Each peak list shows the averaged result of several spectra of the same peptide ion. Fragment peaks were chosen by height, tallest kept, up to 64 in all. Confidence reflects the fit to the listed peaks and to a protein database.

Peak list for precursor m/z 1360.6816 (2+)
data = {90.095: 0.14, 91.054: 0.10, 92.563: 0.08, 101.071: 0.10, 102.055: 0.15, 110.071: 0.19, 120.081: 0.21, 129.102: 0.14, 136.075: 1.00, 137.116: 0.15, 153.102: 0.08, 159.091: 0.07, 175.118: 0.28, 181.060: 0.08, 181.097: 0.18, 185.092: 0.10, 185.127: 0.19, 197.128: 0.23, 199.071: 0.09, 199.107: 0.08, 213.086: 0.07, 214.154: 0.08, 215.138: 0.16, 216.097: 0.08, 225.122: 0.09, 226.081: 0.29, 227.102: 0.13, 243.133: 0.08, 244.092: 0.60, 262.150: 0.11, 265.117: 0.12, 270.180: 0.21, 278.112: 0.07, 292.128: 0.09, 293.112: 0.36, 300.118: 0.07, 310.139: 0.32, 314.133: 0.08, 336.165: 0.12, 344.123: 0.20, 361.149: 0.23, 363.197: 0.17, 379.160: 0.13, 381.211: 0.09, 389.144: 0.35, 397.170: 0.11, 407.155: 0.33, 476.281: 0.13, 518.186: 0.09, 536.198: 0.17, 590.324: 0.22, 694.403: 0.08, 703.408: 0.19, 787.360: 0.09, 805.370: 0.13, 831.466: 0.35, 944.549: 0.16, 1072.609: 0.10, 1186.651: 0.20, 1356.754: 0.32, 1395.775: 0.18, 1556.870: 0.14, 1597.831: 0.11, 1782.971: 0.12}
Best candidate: ENYEIMT[Carbamidomethyl]PESIGLNQIQLNLTSR
ID confidence: very strong, 99%
Close rivals: -
PTMs: carbamidomethylation on T7
Calculated monoisotopic mass: 2719.3487 Da
Intensity explained: 64%
Cleavages seen: 16 of 22
Order not fixed by the main ion series: E1-N2, I5-T7, P8-E9, S10-I11, G12-L13
Matched peaks:
- 136.075: immonium Y
- 244.092: b2
- 293.112: internal-YE
- 389.144: b3-H2O
- 831.466: y7
- 407.155: b3
- 1356.754: y12
- 226.081: b2-H2O
- 175.118: y1
- 197.128: internal-LT-H2O
- 590.324: y5
- 1186.651: y10
- 703.408: y6
- 536.198: b4
- 363.197: y3
- 215.138: internal-LT
- 944.549: y8
- 102.055: a1
- 1556.870: y14
- 227.102: internal-PE
- 379.160: a3
- 476.281: y4
- 265.117: internal-YE-CO
- 1782.971: y16
- 262.150: y2
- 101.071: immonium Q
- 1072.609: y9
- 225.122: internal-EI-H2O
- 518.186: b4-H2O
- 243.133: internal-EI
- 314.133: internal-PES
- 199.107: internal-PE-CO
- 216.097: a2
- 278.112: internal-NY

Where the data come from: The sample is from Escherichia coli. The peptide ions were fragmented by HCD.